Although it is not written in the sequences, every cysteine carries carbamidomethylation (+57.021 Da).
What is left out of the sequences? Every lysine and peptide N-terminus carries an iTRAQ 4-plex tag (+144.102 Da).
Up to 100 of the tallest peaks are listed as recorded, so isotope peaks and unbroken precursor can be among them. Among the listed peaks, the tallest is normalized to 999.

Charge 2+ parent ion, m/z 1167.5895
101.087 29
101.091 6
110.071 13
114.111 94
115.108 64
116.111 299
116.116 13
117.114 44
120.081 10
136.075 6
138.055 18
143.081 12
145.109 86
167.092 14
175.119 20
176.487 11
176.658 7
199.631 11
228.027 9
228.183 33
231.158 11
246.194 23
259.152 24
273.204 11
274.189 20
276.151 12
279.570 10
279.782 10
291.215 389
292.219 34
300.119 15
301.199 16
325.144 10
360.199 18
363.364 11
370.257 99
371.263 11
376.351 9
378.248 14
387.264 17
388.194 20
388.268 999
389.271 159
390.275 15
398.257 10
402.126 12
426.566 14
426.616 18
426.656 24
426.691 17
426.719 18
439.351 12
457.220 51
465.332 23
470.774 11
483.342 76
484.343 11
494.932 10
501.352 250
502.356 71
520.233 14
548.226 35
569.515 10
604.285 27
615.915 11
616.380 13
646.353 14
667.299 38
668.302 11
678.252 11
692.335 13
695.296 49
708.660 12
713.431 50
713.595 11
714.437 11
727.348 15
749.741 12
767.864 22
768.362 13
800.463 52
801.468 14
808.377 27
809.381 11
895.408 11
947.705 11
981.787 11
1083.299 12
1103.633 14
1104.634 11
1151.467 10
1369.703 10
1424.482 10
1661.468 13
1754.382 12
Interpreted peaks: y2 (388.268); y1 (291.215); reporter ion (116.111); y3 (501.352); y2 13C (389.271); y2-H2O (370.257); reporter ion (114.111); intact tag (145.109); y3-H2O (483.342); y3 13C (502.356); reporter ion (115.108); y6 (800.463); y5 (713.431); b4 (695.296); reporter ion (117.114); a4 (667.299); b3 (548.226); y1 13C (292.219); b5 (808.377); b1 (259.152); b10^2 (767.864); y1-NH3 (274.189); b2 (388.194); a2 (360.199); int(DSP) (300.119); y2 13C2 (390.275); y6 13C (801.468); a3 (520.233); b10^2 13C (768.362); reporter ion (116.116); immonium H (110.071); y4 (616.380); y3-H2O 13C (484.343); b5 13C (809.381); b6 (895.408); a4 13C (668.302); y5 13C (714.437); y2-H2O 13C (371.263); y1-H2O (273.204); a1 (231.158); immonium F (120.081)
Putative peptide: NECFLSHKDDSPDLPK, probability 0.99
Chemical formula: C93[13C]9H160N25[15N]3O32S
Calculated mass: 2333.1687 Da
Error: -1.8 ppm
Share of listed intensity explained: 81%
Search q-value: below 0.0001
From protein: Albumin (ALB, P02769)
Precursor neutral mass: 2333.164 Da
Order taken from the database: H7-D10

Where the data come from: Taxonomy: Homo sapiens. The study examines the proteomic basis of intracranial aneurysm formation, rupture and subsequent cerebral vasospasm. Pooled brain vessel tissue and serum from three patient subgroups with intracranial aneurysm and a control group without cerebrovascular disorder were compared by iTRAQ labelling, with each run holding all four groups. Experimental condition: material: brain vessel tissue; groups in itraq mix: control and three intracranial aneurysm subgroups (pooled). Proteins were cut into peptides with trypsin. The spectra come from LTQ Orbitrap, and fragmentation was by HCD.